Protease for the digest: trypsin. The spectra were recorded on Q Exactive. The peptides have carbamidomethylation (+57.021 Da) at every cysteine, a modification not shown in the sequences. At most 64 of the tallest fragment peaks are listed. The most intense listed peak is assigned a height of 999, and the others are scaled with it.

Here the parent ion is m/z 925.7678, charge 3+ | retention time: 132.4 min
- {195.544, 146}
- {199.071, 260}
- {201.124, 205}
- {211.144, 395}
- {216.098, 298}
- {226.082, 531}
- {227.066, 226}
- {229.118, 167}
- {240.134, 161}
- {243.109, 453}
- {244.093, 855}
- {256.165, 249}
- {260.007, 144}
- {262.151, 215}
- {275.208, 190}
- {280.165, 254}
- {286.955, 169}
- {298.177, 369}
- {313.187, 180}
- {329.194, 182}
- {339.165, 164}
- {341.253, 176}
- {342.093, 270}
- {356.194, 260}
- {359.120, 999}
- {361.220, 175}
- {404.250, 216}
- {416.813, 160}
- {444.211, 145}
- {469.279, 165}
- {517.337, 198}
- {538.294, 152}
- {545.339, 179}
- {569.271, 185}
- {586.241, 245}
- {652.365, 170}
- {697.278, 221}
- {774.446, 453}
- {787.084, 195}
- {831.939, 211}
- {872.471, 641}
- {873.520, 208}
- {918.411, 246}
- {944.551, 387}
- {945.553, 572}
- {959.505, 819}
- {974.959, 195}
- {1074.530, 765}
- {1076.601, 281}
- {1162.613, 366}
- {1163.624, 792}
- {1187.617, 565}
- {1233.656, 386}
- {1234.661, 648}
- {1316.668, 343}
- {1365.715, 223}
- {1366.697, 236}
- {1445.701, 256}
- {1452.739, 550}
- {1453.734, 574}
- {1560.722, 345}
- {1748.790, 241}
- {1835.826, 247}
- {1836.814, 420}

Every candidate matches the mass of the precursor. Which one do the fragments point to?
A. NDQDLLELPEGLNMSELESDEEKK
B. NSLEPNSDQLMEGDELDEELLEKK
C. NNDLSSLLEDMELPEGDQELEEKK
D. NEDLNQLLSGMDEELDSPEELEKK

The answer is D. Matching b and y ions: 3 for A, 4 for B, 2 for C and 17 for D.

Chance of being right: 99%
Matched peaks: 359.120 b3, 244.093 b2, 959.505 y8, 1074.530 y9, 872.471 y7, 1187.617 y10, 226.082 b2-H2O, 243.109 NQ internal, 1836.814 y16 isotope, 1560.722 y13, 1316.668 y11, 216.098 a2, 342.093 b3-NH3, 356.194 LNQ internal, 1445.701 y12, 1835.826 y16, 918.411 y16++, 586.241 b5, 1748.790 y15, 227.066 b2-NH3, 697.278 b6-NH3, 404.250 y3, 201.124 LS internal, 517.337 y4, 974.959 y17++, 275.208 y2, 229.118 DL internal, 469.279 LNQL internal
Further peaks fit a co-eluting peptide: SVPLSMASMAVTQALVSR (2+, m/z 924.49): 262.151 y2, 361.220 y3, 545.339 y5, 774.446 y7, 873.520 y8, 944.551 y9, 1233.656 y12